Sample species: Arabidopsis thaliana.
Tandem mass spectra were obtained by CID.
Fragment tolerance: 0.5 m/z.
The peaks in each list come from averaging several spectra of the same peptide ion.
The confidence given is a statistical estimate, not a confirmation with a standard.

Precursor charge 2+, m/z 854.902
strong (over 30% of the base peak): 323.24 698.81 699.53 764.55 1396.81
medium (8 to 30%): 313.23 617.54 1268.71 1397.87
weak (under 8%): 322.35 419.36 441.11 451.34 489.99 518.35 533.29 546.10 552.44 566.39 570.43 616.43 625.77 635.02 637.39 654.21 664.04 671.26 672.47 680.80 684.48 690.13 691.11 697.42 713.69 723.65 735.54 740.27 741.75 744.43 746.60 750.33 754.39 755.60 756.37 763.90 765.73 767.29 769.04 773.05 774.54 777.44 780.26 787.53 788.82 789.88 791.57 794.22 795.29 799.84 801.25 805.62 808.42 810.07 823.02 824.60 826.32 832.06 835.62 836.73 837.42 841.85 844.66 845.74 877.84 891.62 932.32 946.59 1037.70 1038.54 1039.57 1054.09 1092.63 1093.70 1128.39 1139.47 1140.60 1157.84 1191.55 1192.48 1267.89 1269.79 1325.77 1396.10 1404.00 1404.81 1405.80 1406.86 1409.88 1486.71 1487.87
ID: [iTRAQ8plex]-NVVC[Carbamidomethyl]NFTEGAMY (0.99)
Monoisotopic mass: 1707.7903 Da | Matched intensity: 22% | Cleavages seen: 9 of 11 | Stretches of unproven order: G9-A10, M11-Y12
Annotation:
  313.23 y2
  419.36 b1
  441.11 y4
  518.35 b2
  570.43 y5
  617.54 b3
  777.44 b4
  891.62 b5
  1038.54 b6
  1039.57 b6 iso1
  1092.63 y9
  1093.70 y9 iso1
  1139.47 b7
  1140.60 b7 iso1
  1191.55 y10
  1192.48 y10 iso1
  1268.71 b8
  1269.79 b8 iso1
  1396.81 b10
  1397.87 b10 iso1